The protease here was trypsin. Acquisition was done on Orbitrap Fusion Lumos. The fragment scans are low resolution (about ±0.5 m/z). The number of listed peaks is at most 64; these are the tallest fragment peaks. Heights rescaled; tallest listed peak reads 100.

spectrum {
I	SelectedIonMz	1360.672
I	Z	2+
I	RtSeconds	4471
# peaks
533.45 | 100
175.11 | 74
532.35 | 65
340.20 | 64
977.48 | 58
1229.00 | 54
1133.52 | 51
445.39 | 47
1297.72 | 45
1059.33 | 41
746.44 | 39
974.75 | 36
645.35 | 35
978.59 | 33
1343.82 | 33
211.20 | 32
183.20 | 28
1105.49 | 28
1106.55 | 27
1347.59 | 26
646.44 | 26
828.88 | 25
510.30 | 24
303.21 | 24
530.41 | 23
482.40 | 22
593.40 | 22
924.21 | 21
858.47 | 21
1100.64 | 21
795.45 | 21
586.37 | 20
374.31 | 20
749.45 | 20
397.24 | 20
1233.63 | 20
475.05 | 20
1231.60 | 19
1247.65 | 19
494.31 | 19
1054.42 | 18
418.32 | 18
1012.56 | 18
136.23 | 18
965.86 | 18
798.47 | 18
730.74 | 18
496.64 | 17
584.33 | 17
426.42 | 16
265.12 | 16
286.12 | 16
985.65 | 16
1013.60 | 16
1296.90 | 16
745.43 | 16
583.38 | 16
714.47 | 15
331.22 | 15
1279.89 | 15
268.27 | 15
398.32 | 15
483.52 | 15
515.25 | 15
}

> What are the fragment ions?
mz,ion
175.11,y1 +R
303.21,y2 +Q
374.31,y3 +A
445.39,y4 +A
532.35,y5 +S
645.35,y6 +I
746.44,y7 +T
977.48,y9 +C(cam)A
1105.49,y10 +Q
1233.63,y11 +Q
1059.33,y19^2
1229.00,y22^2 +PLE
265.12,b2 +YT
1012.56,b9
286.12,y2-17
515.25,y5-17
586.37,b5-18
978.59,y9 M+1

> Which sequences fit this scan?
YTPLEGLTHSQFIQQC(cam)ATISAAQR
Reliability: very high, 99%
Runners-up: n/a

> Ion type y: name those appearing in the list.
y1, y2, y3, y4, y5, y6, y7, y9, y10, y11, y19 and y22.

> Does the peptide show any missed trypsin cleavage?
None were missed.

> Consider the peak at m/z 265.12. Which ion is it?
What appears at m/z 265.12 is b2, namely the first 2 residues (YT), charge 1+.